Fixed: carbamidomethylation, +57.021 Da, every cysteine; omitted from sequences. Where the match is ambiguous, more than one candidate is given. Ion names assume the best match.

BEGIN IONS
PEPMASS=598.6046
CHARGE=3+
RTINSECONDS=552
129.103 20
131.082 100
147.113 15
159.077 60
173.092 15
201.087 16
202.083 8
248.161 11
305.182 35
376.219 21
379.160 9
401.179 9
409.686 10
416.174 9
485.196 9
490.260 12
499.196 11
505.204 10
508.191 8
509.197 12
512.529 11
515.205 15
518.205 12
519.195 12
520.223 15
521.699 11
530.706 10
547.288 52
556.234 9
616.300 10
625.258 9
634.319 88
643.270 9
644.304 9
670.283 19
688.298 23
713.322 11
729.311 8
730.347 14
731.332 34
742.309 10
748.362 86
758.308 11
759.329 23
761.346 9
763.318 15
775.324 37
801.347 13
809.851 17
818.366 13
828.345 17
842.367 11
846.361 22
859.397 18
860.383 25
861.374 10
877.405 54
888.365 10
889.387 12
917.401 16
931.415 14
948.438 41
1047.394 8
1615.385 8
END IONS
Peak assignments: 129.103 -> y1-H2O, 131.082 -> a2, 147.113 -> y1, 159.077 -> b2, 173.092 -> internal AE-CO, 201.087 -> internal AE, 202.083 -> internal NS, 248.161 -> y2, 305.182 -> y3, 376.219 -> y4, 379.160 -> b8-H2O 2+, 490.260 -> y5, 515.205 -> b11-NH3 2+, 547.288 -> y6, 556.234 -> b6-H2O, 616.300 -> y7-H2O, 634.319 -> y7, 670.283 -> b7-H2O, 688.298 -> b7, 730.347 -> y8-H2O, 731.332 -> y8-NH3, 748.362 -> y8, 775.324 -> b8, 809.851 -> y17-NH3 2+, 818.366 -> y17 2+, 828.345 -> b9-H2O, 846.361 -> b9, 859.397 -> y9-H2O, 860.383 -> y9-NH3, 877.405 -> y9, 917.401 -> b10, 931.415 -> y10-NH3, 948.438 -> y10
Candidates, best first:
* SADGKDNSAAENSGNAGTK	fairly confident
Monoisotopic mass: 1792.7824 Da | Cleavages seen: 13 of 18 | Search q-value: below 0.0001 | From protein: Transcriptional activator HAP2 (FUG_LOCUS431717, A0A2H3FHW8) | Protein positions: 259-277 | Species: Gibberella zeae | Measured neutral mass: 1792.792 Da

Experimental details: Sample origin: Fusarium graminearum. The sample: extract: stress granule-enriched fraction. The digesting enzyme was trypsin. The spectra were recorded on Q Exactive.